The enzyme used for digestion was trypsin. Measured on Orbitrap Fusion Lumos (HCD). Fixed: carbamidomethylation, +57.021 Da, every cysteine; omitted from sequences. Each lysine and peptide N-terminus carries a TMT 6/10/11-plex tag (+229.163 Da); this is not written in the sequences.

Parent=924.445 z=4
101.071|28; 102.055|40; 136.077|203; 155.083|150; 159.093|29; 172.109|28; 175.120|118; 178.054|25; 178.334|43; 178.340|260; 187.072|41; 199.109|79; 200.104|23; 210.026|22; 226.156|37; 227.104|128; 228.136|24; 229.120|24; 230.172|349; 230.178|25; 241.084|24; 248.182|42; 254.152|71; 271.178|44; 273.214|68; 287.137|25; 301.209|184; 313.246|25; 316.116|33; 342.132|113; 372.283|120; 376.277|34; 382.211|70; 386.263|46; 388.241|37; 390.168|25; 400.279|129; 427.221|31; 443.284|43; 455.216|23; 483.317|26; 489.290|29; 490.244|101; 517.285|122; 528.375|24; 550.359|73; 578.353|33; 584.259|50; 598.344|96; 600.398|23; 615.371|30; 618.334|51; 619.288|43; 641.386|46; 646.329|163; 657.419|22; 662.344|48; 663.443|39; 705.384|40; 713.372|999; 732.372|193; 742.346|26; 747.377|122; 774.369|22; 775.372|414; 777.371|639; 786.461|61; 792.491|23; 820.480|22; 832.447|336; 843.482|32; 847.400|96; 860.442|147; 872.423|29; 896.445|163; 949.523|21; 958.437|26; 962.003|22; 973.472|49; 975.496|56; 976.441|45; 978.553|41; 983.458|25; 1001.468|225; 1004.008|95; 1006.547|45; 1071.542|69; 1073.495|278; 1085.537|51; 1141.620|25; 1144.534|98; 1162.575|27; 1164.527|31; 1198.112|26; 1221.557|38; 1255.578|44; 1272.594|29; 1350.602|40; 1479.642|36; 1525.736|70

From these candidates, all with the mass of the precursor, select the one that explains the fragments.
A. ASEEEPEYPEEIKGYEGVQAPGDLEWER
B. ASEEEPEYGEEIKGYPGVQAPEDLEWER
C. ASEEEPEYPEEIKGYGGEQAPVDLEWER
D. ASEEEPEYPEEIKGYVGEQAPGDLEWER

Best fit: B
b and y ions with a match: 13 for A, 25 for B, 14 for C and 13 for D.

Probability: 0.90
Labelled peaks: 101.071 imm Q, 102.055 imm E, 136.077 imm Y, 159.093 imm W, 175.120 y1, 230.172 intact tag, 254.152 int. PGV, 273.214 a1, 287.137 y2-NH3, 301.209 b1, 316.116 int. GEE, 342.132 int. PED, 382.211 int. PGVQ, 388.241 b2, 390.168 int. PEY, 455.216 int. PEDL, 489.290 a3, 490.244 y3, 517.285 b3, 528.375 int. IKG, 578.353 int. KGY, 584.259 int. PEDLE, 600.398 int. EIK, 618.334 a4, 619.288 y4, 646.329 b4, 657.419 int. EIKG, 732.372 y5, 747.377 a5, 775.372 b5, 847.400 y6, 872.423 b6, 958.437 y7-H2O, 973.472 a7, 975.496 b13++, 976.441 y7, 983.458 b7-H2O, 1001.468 b7, 1004.008 b14++, 1073.495 y8, 1085.537 b15++, 1144.534 y9, 1162.575 b17++, 1164.527 b8, 1221.557 b9, 1255.578 y10-NH3, 1272.594 y10, 1350.602 b10, 1479.642 b11, 1525.736 y13